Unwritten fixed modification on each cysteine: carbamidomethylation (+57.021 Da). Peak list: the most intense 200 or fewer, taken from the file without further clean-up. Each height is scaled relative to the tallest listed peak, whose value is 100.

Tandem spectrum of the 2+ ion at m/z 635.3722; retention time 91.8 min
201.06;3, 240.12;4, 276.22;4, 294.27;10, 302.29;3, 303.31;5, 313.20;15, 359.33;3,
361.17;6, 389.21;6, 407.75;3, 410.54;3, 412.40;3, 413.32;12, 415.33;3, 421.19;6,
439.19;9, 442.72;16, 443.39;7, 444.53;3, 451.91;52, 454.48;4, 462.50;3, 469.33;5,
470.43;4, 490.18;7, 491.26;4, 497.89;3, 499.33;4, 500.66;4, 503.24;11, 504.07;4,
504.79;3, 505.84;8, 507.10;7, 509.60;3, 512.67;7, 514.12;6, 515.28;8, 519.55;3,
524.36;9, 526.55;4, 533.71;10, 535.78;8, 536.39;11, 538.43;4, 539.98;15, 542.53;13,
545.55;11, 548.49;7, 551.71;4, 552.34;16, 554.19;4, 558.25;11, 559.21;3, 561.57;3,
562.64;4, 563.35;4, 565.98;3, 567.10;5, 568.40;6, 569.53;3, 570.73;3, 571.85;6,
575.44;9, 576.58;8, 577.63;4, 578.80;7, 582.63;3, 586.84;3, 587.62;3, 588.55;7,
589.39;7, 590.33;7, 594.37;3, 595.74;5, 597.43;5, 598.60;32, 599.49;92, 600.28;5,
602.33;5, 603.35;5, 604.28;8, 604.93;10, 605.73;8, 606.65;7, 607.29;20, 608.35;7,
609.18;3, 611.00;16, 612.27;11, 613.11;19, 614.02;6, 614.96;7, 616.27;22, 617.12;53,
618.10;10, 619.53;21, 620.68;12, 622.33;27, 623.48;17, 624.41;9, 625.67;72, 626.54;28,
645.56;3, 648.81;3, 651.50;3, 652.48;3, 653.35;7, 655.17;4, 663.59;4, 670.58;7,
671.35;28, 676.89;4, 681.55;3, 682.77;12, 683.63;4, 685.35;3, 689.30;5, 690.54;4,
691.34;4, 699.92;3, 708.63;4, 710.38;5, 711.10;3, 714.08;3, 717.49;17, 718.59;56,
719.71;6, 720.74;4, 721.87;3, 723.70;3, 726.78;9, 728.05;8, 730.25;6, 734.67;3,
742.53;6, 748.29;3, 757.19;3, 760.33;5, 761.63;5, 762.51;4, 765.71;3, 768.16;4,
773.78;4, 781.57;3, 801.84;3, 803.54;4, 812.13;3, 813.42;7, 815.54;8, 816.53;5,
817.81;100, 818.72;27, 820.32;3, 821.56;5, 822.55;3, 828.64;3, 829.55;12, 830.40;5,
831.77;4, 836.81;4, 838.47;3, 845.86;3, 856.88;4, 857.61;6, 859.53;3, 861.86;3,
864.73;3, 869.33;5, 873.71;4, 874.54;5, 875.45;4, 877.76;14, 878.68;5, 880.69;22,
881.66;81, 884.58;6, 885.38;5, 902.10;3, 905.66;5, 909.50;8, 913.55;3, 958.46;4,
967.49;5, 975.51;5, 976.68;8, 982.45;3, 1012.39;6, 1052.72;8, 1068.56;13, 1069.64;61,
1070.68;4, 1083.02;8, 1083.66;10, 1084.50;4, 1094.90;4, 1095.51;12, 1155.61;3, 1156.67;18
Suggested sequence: DVVVEGLRRAR
P(correct): 0.90
Modified residues: none; Monoisotopic mass: 1268.7313 Da; Error: -1.2 ppm; Explained intensity: 9%; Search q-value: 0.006; Measured neutral mass: 1268.730 Da
Labelled peaks:
- 558.25: y4
- 671.35: y5
- 413.32: b4
- 599.49: b6
- 1095.51: b10
- 524.36: b5-H2O
- 559.21: y4 M+1

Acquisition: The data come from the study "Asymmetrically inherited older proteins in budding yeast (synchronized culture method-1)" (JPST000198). Organism(s): Saccharomyces cerevisiae. Protease for the digest: trypsin. Which instrument? LTQ Orbitrap. The fragment scans are low resolution (about ±0.5 m/z).